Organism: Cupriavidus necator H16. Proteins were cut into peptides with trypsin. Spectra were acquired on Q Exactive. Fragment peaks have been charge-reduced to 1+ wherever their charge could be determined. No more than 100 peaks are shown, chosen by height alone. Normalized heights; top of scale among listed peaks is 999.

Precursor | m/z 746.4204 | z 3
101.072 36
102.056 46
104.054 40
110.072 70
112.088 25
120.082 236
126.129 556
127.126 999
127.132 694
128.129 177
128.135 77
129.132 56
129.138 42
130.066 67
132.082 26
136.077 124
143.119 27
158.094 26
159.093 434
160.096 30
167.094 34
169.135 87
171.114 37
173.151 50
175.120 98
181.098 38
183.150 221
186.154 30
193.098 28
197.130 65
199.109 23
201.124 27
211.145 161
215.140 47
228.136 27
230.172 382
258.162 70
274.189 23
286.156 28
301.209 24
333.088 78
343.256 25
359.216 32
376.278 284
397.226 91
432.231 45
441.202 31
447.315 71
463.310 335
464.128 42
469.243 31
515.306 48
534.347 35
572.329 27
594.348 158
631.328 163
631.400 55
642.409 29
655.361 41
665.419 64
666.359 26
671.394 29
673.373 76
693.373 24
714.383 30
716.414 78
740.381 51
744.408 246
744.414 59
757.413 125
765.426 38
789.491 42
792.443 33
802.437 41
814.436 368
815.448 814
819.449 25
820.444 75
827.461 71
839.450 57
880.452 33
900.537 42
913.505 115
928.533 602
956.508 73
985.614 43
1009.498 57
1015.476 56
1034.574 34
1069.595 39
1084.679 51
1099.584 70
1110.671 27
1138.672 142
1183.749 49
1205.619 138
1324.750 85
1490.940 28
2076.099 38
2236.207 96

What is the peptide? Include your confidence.
(tmt)-ETGGGLALPIWVGYMSK(tmt) [0.99]

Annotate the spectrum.
376.278 -> y(1); 463.310 -> y(2); 594.348 -> y(3); 757.413 -> y(4); 814.436 -> y(5); 913.505 -> y(6); 1099.584 -> y(7); 655.361 -> y(9)++; 359.216 -> b(1); 631.328 -> b(5); 744.408 -> b(6); 815.448 -> b(7); 928.533 -> b(8); 1138.672 -> b(10); 1324.750 -> b(11); 740.381 -> y(4)-NH3; 716.414 -> a(6); 900.537 -> a(8); 1110.671 -> a(10); 143.119 -> GL-CO internal; 171.114 -> GL internal; 183.150 -> LP-CO internal; 211.145 -> LP internal; 228.136 -> GGL internal; 258.162 -> WV-CO internal; 286.156 -> WV internal; 397.226 -> PIW internal; 102.056 -> imm. E; 104.054 -> imm. M; 136.077 -> imm. Y; 159.093 -> imm. W; 230.172 -> whole tag; 126.129 -> reporter; 127.126 -> reporter; 127.132 -> reporter; 128.129 -> reporter; 128.135 -> reporter; 129.132 -> reporter; 129.138 -> reporter; 160.096 -> imm. W isotope